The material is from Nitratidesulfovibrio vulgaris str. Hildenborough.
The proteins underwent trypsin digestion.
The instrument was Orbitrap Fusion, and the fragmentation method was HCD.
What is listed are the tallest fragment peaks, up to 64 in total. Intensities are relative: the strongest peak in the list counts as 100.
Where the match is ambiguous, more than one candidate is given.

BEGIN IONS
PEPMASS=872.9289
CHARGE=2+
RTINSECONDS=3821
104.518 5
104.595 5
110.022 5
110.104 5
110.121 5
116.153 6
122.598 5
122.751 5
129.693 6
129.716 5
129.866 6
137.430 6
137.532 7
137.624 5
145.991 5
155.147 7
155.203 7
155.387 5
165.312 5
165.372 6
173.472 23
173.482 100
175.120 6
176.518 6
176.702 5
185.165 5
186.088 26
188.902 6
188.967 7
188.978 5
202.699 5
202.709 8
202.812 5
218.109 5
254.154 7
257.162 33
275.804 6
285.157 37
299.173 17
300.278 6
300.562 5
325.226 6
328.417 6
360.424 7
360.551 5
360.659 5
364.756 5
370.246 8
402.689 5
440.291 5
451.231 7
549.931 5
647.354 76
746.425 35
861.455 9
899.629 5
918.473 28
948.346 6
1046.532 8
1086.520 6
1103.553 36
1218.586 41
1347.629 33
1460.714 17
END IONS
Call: GGAVLEN(deam)GQGDVPVFER
Probability correct: 99%
Mods: deamidation on N7; Monoisotopic mass: 1743.8428 Da; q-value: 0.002; From protein: Outer membrane protein assembly factor BamA (bamA, Q729H8); Protein positions: 655-671; Order not shown by the fragments: G1-A3, P13-V14, F15-E16
Peak labels: y_1+ 175.120, y_3+ 451.231, y_5+ 647.354, y_6+ 746.425, y_7+ 861.455, y_8+ 918.473, y_9+ 1046.532, y_10+ 1103.553, y_11+ 1218.586, y_12+ 1347.629, y_13+ 1460.714, b_3+ 186.088, b_4+ 285.157, y_10-NH3+ 1086.520, a_4+ 257.162